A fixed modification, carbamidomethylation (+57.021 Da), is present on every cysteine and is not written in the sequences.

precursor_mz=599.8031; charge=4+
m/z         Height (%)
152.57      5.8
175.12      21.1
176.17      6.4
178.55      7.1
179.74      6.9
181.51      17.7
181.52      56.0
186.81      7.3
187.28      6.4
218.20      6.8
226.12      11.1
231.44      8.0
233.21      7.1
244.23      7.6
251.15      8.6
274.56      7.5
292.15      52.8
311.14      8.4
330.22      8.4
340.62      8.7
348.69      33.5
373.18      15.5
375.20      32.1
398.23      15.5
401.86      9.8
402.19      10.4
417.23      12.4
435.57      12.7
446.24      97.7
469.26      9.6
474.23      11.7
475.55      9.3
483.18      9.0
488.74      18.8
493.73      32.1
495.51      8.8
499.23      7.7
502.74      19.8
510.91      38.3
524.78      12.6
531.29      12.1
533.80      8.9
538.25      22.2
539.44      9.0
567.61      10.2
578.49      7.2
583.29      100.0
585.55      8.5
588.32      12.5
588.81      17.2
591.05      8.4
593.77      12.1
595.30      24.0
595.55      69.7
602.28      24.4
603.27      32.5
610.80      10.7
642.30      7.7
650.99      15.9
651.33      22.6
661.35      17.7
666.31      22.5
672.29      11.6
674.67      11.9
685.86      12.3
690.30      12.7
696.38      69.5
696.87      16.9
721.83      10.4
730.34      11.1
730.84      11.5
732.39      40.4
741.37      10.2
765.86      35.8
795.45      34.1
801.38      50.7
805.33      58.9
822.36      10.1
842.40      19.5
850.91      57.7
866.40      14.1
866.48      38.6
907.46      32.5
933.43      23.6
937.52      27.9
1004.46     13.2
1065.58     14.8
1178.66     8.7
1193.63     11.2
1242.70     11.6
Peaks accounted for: y1 +R 175.12; y3 +AE 375.20; y4 +A 446.24; y5 +H 583.29; y5++ 292.15; y6 +L 696.38; y6++ 348.69; y7 +V 795.45; y7++ 398.23; y8 +A 866.48; y9 +A 937.52; y9++ 469.26; y10 +Q 1065.58; y11 +Q 1193.63; y12++ +Q 661.35; y13++ +A 696.87; y14++ +A 732.39; y15+++ +K 531.29; b3 +RTD 373.18; b4 +T 474.23; b5 +E 603.27; b6 +S 690.30; b7 +D 805.33; b8 +K 933.43; b9 +A 1004.46; b9++ 502.74; b10++ +A 538.25; b11++ +Q 602.28; b11+++ 401.86; b12++ +Q 666.31; b13++ +Q 730.34; b14++ +A 765.86; b14+++ 510.91; b15++ +A 801.38; b16++ +V 850.91; b16+++ 567.61; b17++ +L 907.46; b18+++ +H 650.99; b19+++ +A 674.67; b21+++ +AE 741.37; y10-NH3++ 524.78; y11-H2O++ 588.32; y11-NH3++ 588.81; b6-H2O 672.29; b9-H2O++ 493.73; b11-NH3++ 593.77; b13-NH3++ 721.83; b16-NH3++ 842.40; prec-H2O++++ 595.30; prec-NH3++++ 595.55; int LH 251.15; b11+++ isotope 402.19; b18+++ isotope 651.33; b13++ isotope 730.84
Top candidate: RTDTESDKAAQQQAAVLHAAER, probability 0.99
Precursor error: -0.3 ppm; Share of listed intensity explained: 79%; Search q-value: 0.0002; Protein: Uncharacterized protein (CHLRE_07g326100v5, A8IHS0); Residues: 199-220; Neutral mass: 2395.183 Da; Residues whose order the peaks leave open: R1-D3, A20-E21

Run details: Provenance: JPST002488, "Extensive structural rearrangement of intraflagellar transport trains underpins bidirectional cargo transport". The sample material stems from Chlamydomonas reinhardtii. Deciliated cilia cross-linked in situ with 1 mM DSSO, acetone precipitated, reduced, alkylated, digested with trypsin/LysC, C18 desalted, fractionated by Superdex 30 size exclusion chromatography; Orbitrap Eclipse LC-MS with FAIMS at several compensation voltages. The sample: strain: CC-4422 (dhc1b-3, mt+); genotype: dhc1b-3 temperature-sensitive dynein-2 heavy chain mutant; material: cilia; treatment: 34 °C for 10 hours, in situ DSSO cross-linking; medium: Tris-acetate-phosphate (TAP); extract: DSSO cross-linked peptides, size exclusion chromatography fraction; fraction: SEC C4. The digestion used trypsin. Data acquired on Orbitrap Eclipse.